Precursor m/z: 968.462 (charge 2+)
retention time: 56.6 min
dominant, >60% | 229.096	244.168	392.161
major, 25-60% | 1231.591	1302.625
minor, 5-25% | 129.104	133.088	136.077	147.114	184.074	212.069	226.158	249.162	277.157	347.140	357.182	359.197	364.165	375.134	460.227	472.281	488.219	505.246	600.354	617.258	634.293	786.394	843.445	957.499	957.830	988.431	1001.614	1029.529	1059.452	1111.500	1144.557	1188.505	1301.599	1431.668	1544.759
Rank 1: NNYLEASDWGWQIDPK
Chance of being right: 0.99
Modifications: none | Chemical formula: C88H122N22O28 | Explained intensity: 85% | Backbone bonds with an ion: 12 of 15 | Taxon: Leuconostoc gelidum | Order taken from the database: G10-Q12
Peaks accounted for:
- 129.104: y1-H2O
- 136.077: imm. Y
- 147.114: y1
- 212.069: b2-NH3
- 226.158: y2-H2O
- 229.096: b2
- 244.168: y2
- 249.162: int YL-CO
- 277.157: int YL
- 357.182: int QID
- 359.197: y3
- 364.165: a3
- 375.134: b3-NH3
- 392.161: b3
- 472.281: y4
- 488.219: b4-NH3
- 505.246: b4
- 617.258: b5-NH3
- 634.293: b5
- 843.445: y7
- 1029.529: y8
- 1144.557: y9
- 1231.591: y10
- 1302.625: y11
- 1431.668: y12
- 1544.759: y13

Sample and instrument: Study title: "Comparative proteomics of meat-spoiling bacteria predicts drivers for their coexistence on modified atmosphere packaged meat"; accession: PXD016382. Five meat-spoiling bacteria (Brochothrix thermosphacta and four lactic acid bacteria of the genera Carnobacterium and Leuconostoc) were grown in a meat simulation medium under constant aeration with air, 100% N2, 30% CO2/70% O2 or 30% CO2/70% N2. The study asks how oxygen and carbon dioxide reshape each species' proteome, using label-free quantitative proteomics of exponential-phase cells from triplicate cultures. Sample conditions: material: bacterial cells; medium: meat simulation medium; time: exponential growth phase. Proteolytic enzyme: trypsin. Instrument = Q Exactive HF-X; fragmentation = HCD.